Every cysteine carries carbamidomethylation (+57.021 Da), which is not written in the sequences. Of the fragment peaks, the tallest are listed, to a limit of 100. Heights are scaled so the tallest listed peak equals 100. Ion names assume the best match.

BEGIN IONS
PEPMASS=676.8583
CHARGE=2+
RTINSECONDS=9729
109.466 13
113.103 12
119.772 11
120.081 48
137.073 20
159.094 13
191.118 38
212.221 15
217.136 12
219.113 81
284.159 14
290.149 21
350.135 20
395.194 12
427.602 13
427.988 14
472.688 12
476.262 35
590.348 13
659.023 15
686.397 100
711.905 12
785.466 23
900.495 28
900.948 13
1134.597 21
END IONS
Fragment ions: y4 (476.26), y6 (686.40), y7 (785.47), y8 (900.50), y10 (1134.60), b2 (219.11), b3 (290.15), a2 (191.12), int(AYD) (350.14), immonium F (120.08)
Matches:
1. AFAYDVPIPGFR, 90%
PTMs: none
Formula: C66H93N15O16
Calculated monoisotopic mass: 1351.6925 Da
Mass error: +7.1 ppm
Share of listed intensity explained: 66%
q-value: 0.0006
From protein: Alpha-1,4 glucan phosphorylase (LOC112283391, A9TAP8)
Location: 303-314
Observed mass: 1351.702 Da

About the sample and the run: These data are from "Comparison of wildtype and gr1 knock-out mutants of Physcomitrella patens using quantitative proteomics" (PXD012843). Species: Physcomitrium patens. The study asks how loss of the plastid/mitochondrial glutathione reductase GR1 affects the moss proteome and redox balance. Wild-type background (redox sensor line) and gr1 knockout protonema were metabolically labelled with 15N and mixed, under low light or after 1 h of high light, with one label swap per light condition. Sample conditions: material: protonema; treatment: low light; mixed genotypes: wild type background (plastid roGFP2 sensor line) and gr1 knockout. Digestion enzyme: trypsin. MS2 spectra: HCD, acquired on Q Exactive.